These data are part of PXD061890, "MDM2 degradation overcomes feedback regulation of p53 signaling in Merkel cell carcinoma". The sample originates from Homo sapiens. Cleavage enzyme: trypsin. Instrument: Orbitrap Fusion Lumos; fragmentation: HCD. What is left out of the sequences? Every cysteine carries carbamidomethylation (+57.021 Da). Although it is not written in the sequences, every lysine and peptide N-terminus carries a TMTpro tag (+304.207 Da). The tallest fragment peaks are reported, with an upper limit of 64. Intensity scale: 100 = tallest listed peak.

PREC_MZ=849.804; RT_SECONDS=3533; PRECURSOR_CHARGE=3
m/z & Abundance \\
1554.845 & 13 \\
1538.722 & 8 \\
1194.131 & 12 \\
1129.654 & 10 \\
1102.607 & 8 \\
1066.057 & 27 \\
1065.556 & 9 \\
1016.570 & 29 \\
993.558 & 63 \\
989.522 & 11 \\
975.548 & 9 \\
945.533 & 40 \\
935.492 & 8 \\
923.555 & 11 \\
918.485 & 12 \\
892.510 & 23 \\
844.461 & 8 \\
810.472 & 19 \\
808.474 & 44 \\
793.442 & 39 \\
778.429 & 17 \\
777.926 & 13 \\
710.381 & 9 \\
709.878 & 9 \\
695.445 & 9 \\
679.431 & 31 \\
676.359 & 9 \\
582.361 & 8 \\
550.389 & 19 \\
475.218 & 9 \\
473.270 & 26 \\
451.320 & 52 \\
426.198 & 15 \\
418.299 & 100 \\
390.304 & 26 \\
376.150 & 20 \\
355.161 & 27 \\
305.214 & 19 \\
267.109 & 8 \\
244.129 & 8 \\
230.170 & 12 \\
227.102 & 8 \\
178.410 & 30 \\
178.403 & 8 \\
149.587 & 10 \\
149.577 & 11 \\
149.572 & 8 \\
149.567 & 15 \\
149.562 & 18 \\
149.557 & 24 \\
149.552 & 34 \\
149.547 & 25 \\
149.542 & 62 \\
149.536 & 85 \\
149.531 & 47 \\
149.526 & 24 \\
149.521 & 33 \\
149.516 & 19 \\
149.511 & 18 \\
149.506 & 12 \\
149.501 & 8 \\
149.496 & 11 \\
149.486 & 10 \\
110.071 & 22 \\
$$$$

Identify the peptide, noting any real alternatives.
#1 LPYDVTPEQALAHEEVK (99%)

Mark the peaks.
451.32 [y1], 550.39 [y2], 679.43 [y3], 808.47 [y4], 945.53 [y5], 473.27 [y5++], 1016.57 [y6], 1129.65 [y7], 1554.85 [y11], 777.93 [y11++], 935.49 [y14++], 1065.56 [y16++], 418.30 [b1], 793.44 [b4], 892.51 [b5], 993.56 [b6], 975.55 [b6-H2O], 390.30 [a1], 227.10 [int(PE)], 267.11 [int(HE)], 355.16 [int(PEQ)], 376.15 [int(PYD)], 426.20 [int(PEQA)], 475.22 [int(PYDV)], 110.07 [H immonium], 305.21 [cleaved tag], 778.43 [y11++ 13C]